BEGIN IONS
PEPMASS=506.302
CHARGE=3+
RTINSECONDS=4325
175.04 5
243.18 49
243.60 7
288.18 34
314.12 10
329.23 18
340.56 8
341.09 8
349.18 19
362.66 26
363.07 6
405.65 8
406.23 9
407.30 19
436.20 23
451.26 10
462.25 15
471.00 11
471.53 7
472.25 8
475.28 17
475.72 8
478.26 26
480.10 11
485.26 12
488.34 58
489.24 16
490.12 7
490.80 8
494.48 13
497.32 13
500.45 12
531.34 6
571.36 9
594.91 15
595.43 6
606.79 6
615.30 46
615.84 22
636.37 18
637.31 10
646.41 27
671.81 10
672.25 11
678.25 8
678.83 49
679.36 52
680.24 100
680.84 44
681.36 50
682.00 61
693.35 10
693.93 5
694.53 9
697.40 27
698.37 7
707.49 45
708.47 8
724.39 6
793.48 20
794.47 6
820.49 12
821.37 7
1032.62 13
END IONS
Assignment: (tmtpro)-ALFALPDRPGR
How sure: 0.99
Could also be: none found
Modified residues: a TMTpro tag on the N-terminus
Chemical formula: C63[13C]7H114N18[15N]2O17
Monoisotopic mass: 1515.8846 Da
Explained intensity: 27%
Source protein: Chaperone protein HscA (KY5_6293c, A0A291QHW6)
Residues: 26-36
Organism: Streptomyces formicae
Neutral mass: 1515.884 Da
Residues whose order the peaks leave open: L2-F3, P6-D7, P9-G10
Peak assignments: y1 +R = 175.04; y3 +PG = 329.23; y4 +R = 485.26; y4++ = 243.18; y6 +PD = 697.40; y6++ = 349.18; y7++ +L = 406.23; y10++ +LFA = 571.36; b3 +(tmtpro)-ALF = 636.37; b4 +A = 707.49; b5 +L = 820.49; b7 +PD = 1032.62; b8++ +R = 594.91; b10++ +PG = 672.25; y7-NH3 = 793.48; prec-H2O+++ = 500.45; b3 M+1 = 637.31; y6 M+1 = 698.37; b4 M+1 = 708.47; y7-NH3 M+1 = 794.47; b5 M+1 = 821.37

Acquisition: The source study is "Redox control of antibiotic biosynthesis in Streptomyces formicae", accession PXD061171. The biological material was derived from Streptomyces formicae. Proteins were digested with trypsin. For these measurements the instrument was Orbitrap Eclipse and fragmentation was done by CID. Fragment m/z values are accurate only to about 0.5.